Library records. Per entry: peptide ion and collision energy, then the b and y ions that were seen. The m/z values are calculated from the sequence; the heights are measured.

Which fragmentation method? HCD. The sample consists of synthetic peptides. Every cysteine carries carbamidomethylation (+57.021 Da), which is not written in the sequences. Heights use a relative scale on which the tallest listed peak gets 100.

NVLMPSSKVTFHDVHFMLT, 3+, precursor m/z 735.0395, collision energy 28
120.0655	5	y1+
214.1186	100	b2+
233.1496	9	y2+
327.2027	85	b3+
458.2432	7	b4+
500.2395	2	y8++
511.2585	3	y4+
555.2960	2	b5+
648.3174	13	y5+
671.3528	2	b12++
728.8663	2	b13++
729.3600	5	b7+
747.3858	8	y6+
824.9113	2	y14++
846.9299	9	b15++
857.4550	4	b8+
862.4128	4	y7+
873.4376	65	y15++
920.4642	5	b16++
938.9579	16	y16++
985.9844	3	b17++
995.4999	29	y17++
999.4717	10	y8+
1042.5265	3	b18++
1146.5400	4	y9+
1247.5878	7	y10+
1346.6561	4	y11+

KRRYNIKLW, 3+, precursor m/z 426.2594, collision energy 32
205.0972	36	y1+
221.1559	2	b3++
318.1812	4	y2+
359.7090	8	b5++
416.2510	7	b6++
480.2985	100	b7++
536.8405	29	b8++
831.4948	2	b6+
959.5897	2	b7+

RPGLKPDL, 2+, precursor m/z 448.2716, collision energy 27
132.1019	8	y1+
247.1288	3	y2+
254.1611	4	b2+
276.6844	1	b5++
311.1826	1	b3+
325.2108	21	b6++
344.1816	63	y3+
370.2211	3	y7++
382.7243	100	b7++
424.2667	14	b4+
472.2766	6	y4+
552.3616	94	b5+
642.3821	2	y6+
739.4349	10	y7+

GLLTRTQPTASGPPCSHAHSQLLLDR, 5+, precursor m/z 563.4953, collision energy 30
171.1128	41	b2+
175.1190	18	y1+
284.1969	3	b3+
290.1459	3	y2+
385.7296	6	b7++
403.2299	22	y3+
422.7480	2	y7++
434.2560	2	b8++
484.7798	6	b9++
491.2774	2	y8++
511.9245	2	y13+++
516.3140	19	y4+
520.2984	2	b10++
526.7960	3	y9++
541.3456	5	b5+
544.2755	77	y14+++
563.8144	37	b11++
592.2933	28	y16+++
595.3254	2	y10++
615.9724	12	y17+++
629.3981	14	y5+
638.8415	10	y11++
682.0058	13	y19+++
718.8568	12	y12++
757.4567	5	y6+
758.3746	3	y21+++
767.3832	100	y13++
770.4519	43	b7+
815.9095	63	y14++
844.4203	38	y15++
887.9363	40	y16++
923.4548	27	y17++
973.9787	10	y18++
981.5476	10	y8+
1052.5847	5	y9+

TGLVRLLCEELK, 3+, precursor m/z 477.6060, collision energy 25
147.1128	3	y1+
159.0764	14	b2+
260.1969	8	y2+
264.1686	1	b5++
272.1605	5	b3+
320.7107	1	b6++
339.6600	1	y5++
371.2289	1	b4+
377.2527	1	b7++
389.2395	1	y3+
457.2680	1	b8++
518.2820	2	y4+
521.7893	1	b9++
527.3300	1	b5+
530.7946	10	y8++
580.3288	62	y9++
586.3106	1	b10++
636.8708	68	y10++
640.4141	3	b6+
665.3816	100	y11++
678.3127	9	y5+
753.4981	2	b7+
791.3968	1	y6+
904.4808	1	y7+
913.5288	1	b8+
1042.5714	1	b9+
1171.6140	1	b10+

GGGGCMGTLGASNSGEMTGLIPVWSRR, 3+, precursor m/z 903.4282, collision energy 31
115.0502	1	b2+
172.0717	3	b3+
175.1190	7	y1+
229.0931	5	b4+
302.6693	1	y4++
389.1238	11	b5+
400.7299	23	y6++
457.2720	5	y7++
520.1642	5	b6+
542.3247	3	y9++
577.1857	1	b7+
592.8486	2	y10++
658.3688	5	y11++
722.8901	4	y12++
751.4008	3	y13++
791.3174	1	b9+
794.9169	6	y14++
800.4526	6	y6+
851.9383	6	y15++
895.4543	21	y16++
930.9729	17	y17++
959.4836	100	y18++
1016.0256	51	y19++
1066.5494	28	y20++
1095.0602	80	y21++
1160.5804	36	y22++
1240.5958	6	y23++
1269.1066	1	y24++
1444.7729	1	y12+

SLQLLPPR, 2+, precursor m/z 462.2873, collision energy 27
175.1190	7	y1+
201.1234	19	b2+
241.6579	2	y4++
272.1717	4	y2+
329.1819	31	b3+
362.2292	7	y6++
369.2245	100	y3+
418.7713	1	y7++
442.2660	19	b4+
482.3085	45	y4+
555.3501	5	b5+
595.3926	59	y5+
723.4512	36	y6+

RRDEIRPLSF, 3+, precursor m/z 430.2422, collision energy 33
157.1084	14	b2++
166.0863	84	y1+
214.6219	100	b3++
253.1183	34	y2+
279.1432	34	b4++
313.2095	3	b2+
335.6852	15	b5++
413.7357	9	b6++
428.2365	6	b3+
462.2621	4	b7++
463.2551	6	y4+
518.8041	15	b8++
557.2791	1	b4+
562.3202	2	b9++
566.8091	2	y9++
619.3562	5	y5+
670.3631	2	b5+
732.4403	13	y6+
861.4828	18	y7+
976.5098	3	y8+

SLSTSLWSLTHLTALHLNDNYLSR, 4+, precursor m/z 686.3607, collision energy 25
175.1190	1	y1+
201.1234	44	b2+
262.1510	1	y2+
288.1554	7	b3+
375.2350	1	y3+
389.2031	2	b4+
441.2092	1	y7++
476.2351	1	b5+
497.7513	1	y8++
538.2984	1	y4+
556.2935	1	y14+++
566.2807	2	y9++
589.3192	1	b6+
589.9761	1	y15+++
622.8228	1	y10++
627.6708	1	y16+++
652.3413	1	y5+
656.6815	6	y17+++
658.3413	1	y11++
659.3582	1	b18+++
708.8651	2	y12++
718.7079	14	y18+++
756.4026	8	y19+++
765.4072	1	y13++
767.3682	1	y6+
775.3985	2	b7+
785.4132	17	y20+++
819.0958	17	y21+++
827.7639	1	b22+++
833.9366	2	y14++
848.1064	100	y22+++
881.4112	2	y7+
884.4604	2	y15++
885.8011	1	y23+++
941.0025	1	y16++
984.5185	5	y17++
994.4952	2	y8+
1077.5582	4	y18++
1131.5542	1	y9+
1134.1002	1	y19++
1177.6162	1	y20++

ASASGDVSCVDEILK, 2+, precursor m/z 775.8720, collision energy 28
147.1128	20	y1+
159.0764	18	b2+
230.1135	6	b3+
260.1969	10	y2+
317.1456	12	b4+
373.2809	7	y3+
489.1940	6	b6+
502.3235	8	y4+
588.2624	13	b7+
617.3505	13	y5+
661.3188	14	y12++
696.8374	11	y13++
716.4189	13	y6+
876.4495	24	y7+
963.4816	100	y8+
1062.5499	28	y9+
1177.5769	22	y10+
1234.5984	38	y11+
1321.6304	26	y12+

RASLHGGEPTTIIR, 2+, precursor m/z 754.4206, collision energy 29
175.1190	100	y1+
228.1455	5	b2+
288.2030	6	y2+
315.1775	5	b3+
428.2616	8	b4+
503.7569	9	b10++
540.7935	16	y10++
554.2807	25	b11++
565.3205	15	b5+
610.8228	28	b12++
667.3647	18	b13++
676.3701	7	y13++
700.4352	67	y6+
808.4060	72	b8+
943.5208	27	y9+
1080.5796	12	y10+
1193.6637	7	y11+
1220.6382	11	b12+
1280.6957	7	y12+
1333.7223	37	b13+
1351.7328	19	y13+

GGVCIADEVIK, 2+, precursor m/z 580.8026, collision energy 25
115.0502	1	b2+
147.1128	13	y1+
214.1186	19	b3+
260.1969	8	y2+
359.2653	3	y3+
374.1493	26	b4+
474.2469	75	y8++
487.2333	17	b5+
488.3079	6	y4+
523.7812	20	y9++
552.2919	1	y10++
558.2704	5	b6+
603.3348	19	y5+
673.2974	1	b7+
674.3719	100	y6+
787.4560	69	y7+
802.3400	2	b8+
901.4084	5	b9+
947.4866	77	y8+
1014.4924	5	b10+
1046.5551	1	y9+